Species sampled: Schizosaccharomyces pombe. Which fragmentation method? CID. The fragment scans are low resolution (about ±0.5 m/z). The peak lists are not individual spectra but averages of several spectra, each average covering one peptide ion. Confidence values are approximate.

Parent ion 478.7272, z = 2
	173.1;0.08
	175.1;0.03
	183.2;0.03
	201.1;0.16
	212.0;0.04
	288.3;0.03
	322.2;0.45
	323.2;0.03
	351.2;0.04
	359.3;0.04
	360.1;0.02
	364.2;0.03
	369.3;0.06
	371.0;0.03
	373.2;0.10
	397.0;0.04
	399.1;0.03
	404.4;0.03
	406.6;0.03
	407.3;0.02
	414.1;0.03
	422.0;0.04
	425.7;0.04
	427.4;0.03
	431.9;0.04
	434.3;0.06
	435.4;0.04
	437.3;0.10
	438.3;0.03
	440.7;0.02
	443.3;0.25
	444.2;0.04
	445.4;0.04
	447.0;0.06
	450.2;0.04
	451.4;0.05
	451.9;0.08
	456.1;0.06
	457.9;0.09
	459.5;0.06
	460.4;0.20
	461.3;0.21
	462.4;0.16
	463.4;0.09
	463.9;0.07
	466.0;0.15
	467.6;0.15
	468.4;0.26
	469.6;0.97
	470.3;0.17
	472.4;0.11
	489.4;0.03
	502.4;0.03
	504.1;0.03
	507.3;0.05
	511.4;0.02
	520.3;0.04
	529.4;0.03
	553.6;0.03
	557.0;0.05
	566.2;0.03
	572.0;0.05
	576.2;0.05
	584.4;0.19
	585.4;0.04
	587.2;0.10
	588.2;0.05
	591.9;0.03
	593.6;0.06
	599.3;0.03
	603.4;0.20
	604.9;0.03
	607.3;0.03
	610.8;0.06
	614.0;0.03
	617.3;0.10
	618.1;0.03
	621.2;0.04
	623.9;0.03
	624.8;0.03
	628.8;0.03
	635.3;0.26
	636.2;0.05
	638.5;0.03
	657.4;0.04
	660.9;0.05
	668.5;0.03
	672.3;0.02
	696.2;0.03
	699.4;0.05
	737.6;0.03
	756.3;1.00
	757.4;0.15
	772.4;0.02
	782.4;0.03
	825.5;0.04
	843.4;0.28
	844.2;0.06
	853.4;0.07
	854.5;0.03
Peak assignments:
ion	m/z
y1 +R	175.1
y2 +F	322.2
y3 +D	437.3
y4 +F	584.4
y5 +D	699.4
y6 +G	756.3
y7 +S	843.4
b2 +LS	201.1
b4 +GD	373.2
b5 +F	520.3
b6 +D	635.3
b7 +F	782.4
b2-H2O	183.2
b6-H2O	617.3
a2	173.1
prec-H2O(2+)	469.6
y3 M+1	438.3
y4 M+1	585.4
b6 M+1	636.2
y6 M+1	757.4
Best hit: LSGDFDFR
ID confidence: 99%
Mods: none | Explained intensity: 46% | From protein: Uncharacterized AAA domain-containing protein C16E9.10c (SPBC16E9.10c, O14325) | Residues: 364-371 | Species: Schizosaccharomyces pombe